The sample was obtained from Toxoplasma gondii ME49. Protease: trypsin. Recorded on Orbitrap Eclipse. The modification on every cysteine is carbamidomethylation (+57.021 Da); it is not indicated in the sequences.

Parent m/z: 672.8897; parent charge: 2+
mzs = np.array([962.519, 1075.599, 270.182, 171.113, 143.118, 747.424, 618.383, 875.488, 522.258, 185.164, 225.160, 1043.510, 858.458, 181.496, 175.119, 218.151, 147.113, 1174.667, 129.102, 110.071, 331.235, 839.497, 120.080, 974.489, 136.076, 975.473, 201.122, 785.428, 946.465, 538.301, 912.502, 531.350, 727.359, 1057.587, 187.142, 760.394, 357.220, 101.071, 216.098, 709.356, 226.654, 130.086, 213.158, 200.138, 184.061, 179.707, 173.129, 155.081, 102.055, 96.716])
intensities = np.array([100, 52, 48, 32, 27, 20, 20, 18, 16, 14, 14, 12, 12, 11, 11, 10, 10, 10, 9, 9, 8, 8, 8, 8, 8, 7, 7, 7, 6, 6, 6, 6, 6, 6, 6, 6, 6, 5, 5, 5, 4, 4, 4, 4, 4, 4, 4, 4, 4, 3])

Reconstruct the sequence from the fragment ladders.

Precursor at m/z 672.8897 and 2+, hence neutral mass 1343.765 Da.

y fragments, read from the C-terminus, starting with one water and one proton (19.018):
y1 147.113: +128.095 = K
y2 218.151: +71.038 = A
y3 331.235: +113.084 = L/I
y5 531.350: +200.115 = a gap consistent with L/I + S, or T + V
y6 618.383: +87.033 = S
y7 747.424: +129.041 = E
y8 875.488: +128.064 = Q
y9 962.519: +87.031 = S
y10 1075.599: +113.080 = L/I
y11 1174.667: +99.068 = V
The whole peptide (MH+) lies 170.11 above the last y ion, matching a gap consistent with A + V, or G + L/I

The b series goes from the N-terminus, and its starting value is a proton (1.007):
b2 171.113: +170.106 = a gap consistent with A + V, or G + L/I
b3 270.182: +99.069 = V

Together the steps give [170.106 Da]VLSQES[200.115 Da]LAK, with each open stretch written as its mass. L is written for L/I.

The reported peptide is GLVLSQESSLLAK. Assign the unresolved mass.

170.106 Da is GL, whose residues add up to 170.106.
200.115 Da is SL, whose residues add up to 200.116.
Whole peptide: calculated 1343.766 Da, measured 1343.765.

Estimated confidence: 99%
Labelled peaks:
147.11,y1
218.15,y2
331.24,y3
531.35,y5
618.38,y6
747.42,y7
875.49,y8
962.52,y9
1075.60,y10
538.30,y10(2+)
1174.67,y11
171.11,b2
270.18,b3
129.10,y1-H2O
130.09,y1-NH3
200.14,y2-H2O
201.12,y2-NH3
858.46,y8-NH3
1057.59,y10-H2O
143.12,a2
185.16,internal-LV-CO
213.16,internal-LV
216.10,internal-SQ
101.07,Imm-Q
102.06,Imm-E